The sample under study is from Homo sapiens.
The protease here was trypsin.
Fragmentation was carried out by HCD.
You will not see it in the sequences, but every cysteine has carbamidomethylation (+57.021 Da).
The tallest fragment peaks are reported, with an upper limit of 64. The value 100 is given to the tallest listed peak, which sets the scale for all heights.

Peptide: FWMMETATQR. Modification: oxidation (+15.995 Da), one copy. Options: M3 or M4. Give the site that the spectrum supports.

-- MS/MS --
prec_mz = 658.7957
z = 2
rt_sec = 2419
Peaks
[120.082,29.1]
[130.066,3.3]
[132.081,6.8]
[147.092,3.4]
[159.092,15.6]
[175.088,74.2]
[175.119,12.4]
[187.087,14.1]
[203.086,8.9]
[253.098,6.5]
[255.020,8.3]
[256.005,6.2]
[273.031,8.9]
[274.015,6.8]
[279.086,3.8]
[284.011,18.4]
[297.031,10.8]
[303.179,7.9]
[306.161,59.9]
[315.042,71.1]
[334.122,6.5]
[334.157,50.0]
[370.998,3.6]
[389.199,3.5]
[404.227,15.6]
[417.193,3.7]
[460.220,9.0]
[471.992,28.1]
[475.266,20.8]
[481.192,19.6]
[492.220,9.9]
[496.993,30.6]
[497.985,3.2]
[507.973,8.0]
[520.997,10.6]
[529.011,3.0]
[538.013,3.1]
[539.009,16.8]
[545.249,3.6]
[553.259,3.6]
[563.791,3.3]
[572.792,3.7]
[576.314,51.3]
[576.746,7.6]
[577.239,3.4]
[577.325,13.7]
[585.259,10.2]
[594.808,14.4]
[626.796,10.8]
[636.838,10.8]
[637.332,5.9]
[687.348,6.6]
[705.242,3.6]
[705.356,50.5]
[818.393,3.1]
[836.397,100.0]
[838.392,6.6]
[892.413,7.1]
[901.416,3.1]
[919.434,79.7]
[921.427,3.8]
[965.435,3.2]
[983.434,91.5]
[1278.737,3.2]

b3 at 481.192 and y7 at 836.397 can be explained by M3 but not by M4. The modification is on M3: FWM(+15.99)METATQR.

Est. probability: 99%
Ions assigned: 175.119 (y1) | 303.179 (y2) | 404.227 (y3) | 475.266 (y4) | 576.314 (y5) | 705.356 (y6) | 836.397 (y7) | 983.434 (y8) | 492.220 (y8^2) | 585.259 (y9^2) | 334.157 (b2) | 481.192 (b3) | 687.348 (y6-H2O) | 818.393 (y7-H2O) | 919.434 (y8-CH4SO) | 460.220 (y8-CH4SO^2) | 553.259 (y9-CH4SO^2) | 576.746 (y9-NH3^2) | 417.193 (b3-CH4SO) | 306.161 (a2) | 626.796 (parent-CH4SO^2) | 279.086 (internal-M(+15.99)M) | 334.122 (internal-WM(+15.99)) | 120.082 (imm(F)) | 159.092 (imm(W))